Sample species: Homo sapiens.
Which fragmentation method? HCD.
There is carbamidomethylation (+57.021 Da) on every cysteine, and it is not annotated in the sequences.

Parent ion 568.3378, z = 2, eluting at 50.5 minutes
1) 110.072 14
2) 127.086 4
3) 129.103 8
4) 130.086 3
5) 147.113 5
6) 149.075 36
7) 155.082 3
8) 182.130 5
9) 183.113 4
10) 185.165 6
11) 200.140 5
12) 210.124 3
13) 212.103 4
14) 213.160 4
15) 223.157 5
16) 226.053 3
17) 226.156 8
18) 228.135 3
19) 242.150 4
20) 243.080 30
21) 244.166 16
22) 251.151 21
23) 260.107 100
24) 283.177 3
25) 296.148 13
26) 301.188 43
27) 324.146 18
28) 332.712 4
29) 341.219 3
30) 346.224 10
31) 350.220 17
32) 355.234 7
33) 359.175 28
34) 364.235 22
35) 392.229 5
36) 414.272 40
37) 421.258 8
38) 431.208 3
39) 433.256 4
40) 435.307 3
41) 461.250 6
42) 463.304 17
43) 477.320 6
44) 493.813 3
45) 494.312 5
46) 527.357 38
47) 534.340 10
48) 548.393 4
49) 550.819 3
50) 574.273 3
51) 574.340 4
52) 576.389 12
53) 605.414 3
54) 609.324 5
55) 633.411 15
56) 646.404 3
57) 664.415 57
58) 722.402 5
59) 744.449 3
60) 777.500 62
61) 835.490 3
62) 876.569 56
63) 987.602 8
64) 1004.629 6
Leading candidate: MQVLHLLGPK [near certain, 99%]
Chemical formula: C52H90N14O12S
Source protein: Glutamine--tRNA ligase (QARS1, P47897)
Position in protein: 171-180
Taxon: Homo sapiens
Neutral mass: 1134.661 Da
Fragment matches: 260.11 [b2], 777.50 [y7], 664.42 [y6], 876.57 [y8], 301.19 [y3], 414.27 [y4], 527.36 [y5], 243.08 [b2-NH3], 359.18 [b3], 364.24 [int(LHL)], 251.15 [int(LH)], 463.30 [int(VLHL)], 350.22 [int(VLH)], 244.17 [y2], 110.07 [imm(H)], 226.16 [y2-H2O], 129.10 [y1-H2O], 421.26 [int(HLLG)], 987.60 [y9-NH3], 477.32 [int(LHLL)], 185.17 [int(VL-CO)], 1004.63 [y9], 609.32 [b5], 147.11 [y1], 722.40 [b6], 223.16 [int(LH-CO)], 200.14 [int(QV-CO)], 332.71 [y6 2+], 213.16 [int(VL)], 127.09 [int(GP-CO)], 283.18 [y3-H2O], 341.22 [int(QVL)], 228.14 [int(QV)], 130.09 [y1-NH3], 835.49 [b7], 155.08 [int(GP)]